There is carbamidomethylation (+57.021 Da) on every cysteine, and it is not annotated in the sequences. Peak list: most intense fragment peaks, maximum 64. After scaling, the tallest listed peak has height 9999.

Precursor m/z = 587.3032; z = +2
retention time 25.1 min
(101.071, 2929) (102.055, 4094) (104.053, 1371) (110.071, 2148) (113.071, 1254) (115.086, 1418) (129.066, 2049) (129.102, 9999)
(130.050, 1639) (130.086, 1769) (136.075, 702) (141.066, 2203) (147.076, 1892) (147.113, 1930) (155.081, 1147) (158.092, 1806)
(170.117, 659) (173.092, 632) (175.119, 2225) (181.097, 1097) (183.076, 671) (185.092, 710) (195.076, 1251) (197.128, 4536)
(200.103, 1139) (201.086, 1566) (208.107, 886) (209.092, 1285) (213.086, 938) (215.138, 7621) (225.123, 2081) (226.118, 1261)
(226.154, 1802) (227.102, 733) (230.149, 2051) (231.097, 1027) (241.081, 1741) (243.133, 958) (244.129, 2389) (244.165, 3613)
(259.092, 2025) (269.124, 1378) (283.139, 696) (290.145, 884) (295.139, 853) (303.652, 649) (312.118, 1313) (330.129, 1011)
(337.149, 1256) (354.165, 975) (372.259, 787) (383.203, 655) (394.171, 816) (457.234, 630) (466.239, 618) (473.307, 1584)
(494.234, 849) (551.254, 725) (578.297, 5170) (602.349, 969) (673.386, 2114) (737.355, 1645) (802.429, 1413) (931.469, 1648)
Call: ELEEAETKPK
Assignment confidence: confident, 99%
Competing matches: nothing close
Modified residues: none | Formula: C50H84N12O20 | Calculated mass: 1172.5925 Da | Mass error: -0.5 ppm | Backbone bonds with an ion: 8 of 9 | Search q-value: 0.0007 | Protein match: Probable ATP-dependent RNA helicase DDX23 (Bma-ddx-23, A0A0J9Y3N8) | Protein's organism: Brugia malayi | Measured neutral mass: 1172.592 Da | Order not shown by the fragments: E1-L2
Peak assignments: 147.113 -> y1; 244.165 -> y2; 372.259 -> y3; 473.307 -> y4; 602.349 -> y5; 673.386 -> y6; 802.429 -> y7; 931.469 -> y8; 466.239 -> y8++; 243.133 -> b2; 129.102 -> y1-H2O; 130.086 -> y1-NH3; 226.154 -> y2-H2O; 457.234 -> y8-H2O++; 225.123 -> b2-H2O; 354.165 -> b3-H2O; 102.055 -> a1; 215.138 -> a2; 578.297 -> precursor-H2O++; 312.118 -> int EEA-H2O; 330.129 -> int EEA

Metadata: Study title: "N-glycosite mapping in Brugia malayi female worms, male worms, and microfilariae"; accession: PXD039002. Sampled organism(s): Brugia malayi. Recorded for this sample: material: microfilariae; time: microfilariae; treatment: PNGase F deglycosylation in 18O water; extract: total tryptic peptides (no enrichment). Proteolysis was carried out with trypsin. Instrument: Q Exactive, HCD.